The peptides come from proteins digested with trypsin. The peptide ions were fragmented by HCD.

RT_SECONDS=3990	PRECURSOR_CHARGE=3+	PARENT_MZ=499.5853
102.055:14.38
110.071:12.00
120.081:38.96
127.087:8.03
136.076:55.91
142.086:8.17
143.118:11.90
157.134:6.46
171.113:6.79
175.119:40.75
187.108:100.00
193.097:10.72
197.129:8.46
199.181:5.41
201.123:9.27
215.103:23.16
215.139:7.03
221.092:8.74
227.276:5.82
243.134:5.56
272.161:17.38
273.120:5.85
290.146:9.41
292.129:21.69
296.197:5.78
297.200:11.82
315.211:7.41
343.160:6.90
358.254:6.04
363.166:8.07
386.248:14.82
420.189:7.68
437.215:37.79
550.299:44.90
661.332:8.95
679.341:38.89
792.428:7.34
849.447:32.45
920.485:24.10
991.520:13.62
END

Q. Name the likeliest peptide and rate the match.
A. DVAGYAAGLELFDR
Assignment confidence: very strong

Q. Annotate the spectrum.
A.
175.119 y1 +R
290.146 y2 +D
437.215 y3 +F
550.299 y4 +L
679.341 y5 +E
792.428 y6 +L
849.447 y7 +G
920.485 y8 +A
991.520 y9 +A
215.103 b2 +DV
343.160 b4 +AG
273.120 y2-NH3
420.189 y3-NH3
661.332 y5-H2O
187.108 a2
143.118 internal VA-CO
171.113 internal VA
193.097 internal GY-CO
215.139 internal LE-CO
221.092 internal GY
243.134 internal LE
292.129 internal AGY
363.166 internal AGYA
102.055 imm E
120.081 imm F
136.076 imm Y